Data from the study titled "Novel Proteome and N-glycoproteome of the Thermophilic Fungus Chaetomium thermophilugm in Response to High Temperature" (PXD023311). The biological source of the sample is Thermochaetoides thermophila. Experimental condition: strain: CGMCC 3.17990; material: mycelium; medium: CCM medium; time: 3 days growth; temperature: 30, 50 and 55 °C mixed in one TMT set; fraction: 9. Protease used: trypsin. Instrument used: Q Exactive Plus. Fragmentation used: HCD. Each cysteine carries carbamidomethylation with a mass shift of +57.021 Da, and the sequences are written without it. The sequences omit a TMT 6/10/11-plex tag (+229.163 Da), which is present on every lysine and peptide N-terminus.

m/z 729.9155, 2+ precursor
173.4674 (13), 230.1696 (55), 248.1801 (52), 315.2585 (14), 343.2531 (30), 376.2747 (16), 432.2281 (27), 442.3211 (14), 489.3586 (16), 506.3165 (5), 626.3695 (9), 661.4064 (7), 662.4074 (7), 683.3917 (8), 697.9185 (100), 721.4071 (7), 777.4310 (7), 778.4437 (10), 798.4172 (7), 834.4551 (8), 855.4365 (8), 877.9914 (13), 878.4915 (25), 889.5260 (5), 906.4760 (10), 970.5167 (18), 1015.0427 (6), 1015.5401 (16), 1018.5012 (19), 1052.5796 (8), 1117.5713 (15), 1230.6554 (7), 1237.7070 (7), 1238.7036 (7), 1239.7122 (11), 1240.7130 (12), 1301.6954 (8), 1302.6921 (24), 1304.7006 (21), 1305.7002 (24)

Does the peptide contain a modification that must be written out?
Yes. To be listed: oxidation on M5.

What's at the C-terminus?
Lysine, written K.

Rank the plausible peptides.
LYTTM(ox)DLK (confident)

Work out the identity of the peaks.
parent-CH4SO²⁺: 697.92
intact tag: 230.17
b1: 343.25
y1: 376.27
y2: 489.36
a1: 315.26
b6-CH4SO: 906.48
y5-H2O: 834.46
y7-CH4SO: 1052.58
parent-NH3²⁺: 721.41
b2: 506.32

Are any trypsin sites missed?
No site was missed.

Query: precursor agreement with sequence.
The m/z should be 729.9176 in theory, so the error is -2.8 ppm.

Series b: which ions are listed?
b1 and b2.

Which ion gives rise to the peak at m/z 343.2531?
That peak, m/z 343.2531, is b1: the first residue (L), charge 1+.